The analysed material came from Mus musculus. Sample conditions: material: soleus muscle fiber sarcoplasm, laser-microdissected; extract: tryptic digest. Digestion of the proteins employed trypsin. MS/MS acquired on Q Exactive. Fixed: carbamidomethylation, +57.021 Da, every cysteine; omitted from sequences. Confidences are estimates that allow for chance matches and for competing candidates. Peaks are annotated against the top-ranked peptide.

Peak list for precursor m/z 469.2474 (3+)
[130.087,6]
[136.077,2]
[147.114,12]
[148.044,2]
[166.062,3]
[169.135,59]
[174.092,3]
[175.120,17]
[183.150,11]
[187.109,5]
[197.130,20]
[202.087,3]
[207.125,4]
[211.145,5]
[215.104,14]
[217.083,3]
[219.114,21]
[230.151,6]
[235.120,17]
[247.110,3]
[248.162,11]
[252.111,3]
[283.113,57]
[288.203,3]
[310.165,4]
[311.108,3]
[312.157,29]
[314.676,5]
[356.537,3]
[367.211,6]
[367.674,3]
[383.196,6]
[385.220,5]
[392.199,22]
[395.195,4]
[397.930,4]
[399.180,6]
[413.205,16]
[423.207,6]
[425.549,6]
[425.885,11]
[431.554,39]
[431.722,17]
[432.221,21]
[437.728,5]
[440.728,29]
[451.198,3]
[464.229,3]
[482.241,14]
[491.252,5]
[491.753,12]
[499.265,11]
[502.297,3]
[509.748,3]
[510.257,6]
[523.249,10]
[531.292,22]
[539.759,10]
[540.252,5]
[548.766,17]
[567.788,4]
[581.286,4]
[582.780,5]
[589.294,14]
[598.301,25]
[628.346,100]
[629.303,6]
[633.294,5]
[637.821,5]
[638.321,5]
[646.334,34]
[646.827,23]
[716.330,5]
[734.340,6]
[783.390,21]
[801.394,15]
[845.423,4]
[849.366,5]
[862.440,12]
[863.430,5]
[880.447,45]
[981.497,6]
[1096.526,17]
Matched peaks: 147.11 y1; 248.16 y2; 385.22 y3; 499.27 y4; 646.33 y5; 783.39 y6; 392.20 y6++; 880.45 y7; 440.73 y7++; 981.50 y8; 491.25 y8++; 1096.53 y9; 548.77 y9++; 598.30 y10++; 646.83 y11++; 431.55 y11+++; 211.15 b2; 130.09 y1-NH3; 230.15 y2-H2O; 367.21 y3-H2O; 482.24 y4-NH3; 629.30 y5-NH3; 383.20 y6-H2O++; 862.44 y7-H2O; 863.43 y7-NH3; 431.72 y7-H2O++; 539.76 y9-H2O++; 540.25 y9-NH3++; 589.29 y10-H2O++; 637.82 y11-H2O++; 183.15 a2; 169.14 internal PV-CO; 187.11 internal VD-CO; 197.13 internal PV; 207.13 internal PH-CO; 215.10 internal VD; 217.08 internal DT; 235.12 internal PH; 252.11 internal NH; 312.16 internal PVD; 399.18 internal HFN; 413.21 internal PVDT; 451.20 internal DTPH; 510.26 internal PVDTP; 633.29 internal PHFNH; 734.34 internal PHFNHT; 638.32 y11-H2O++ isotope
First choice: LPVDTPHFNHTK
Probability: 99%
Close rivals: none in contention
Molecular formula: C64H96N18O18
Calculated mass: 1404.7150 Da
Error: +3.8 ppm
Backbone bonds with an ion: 11 of 11
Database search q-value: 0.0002
Precursor neutral mass: 1404.720 Da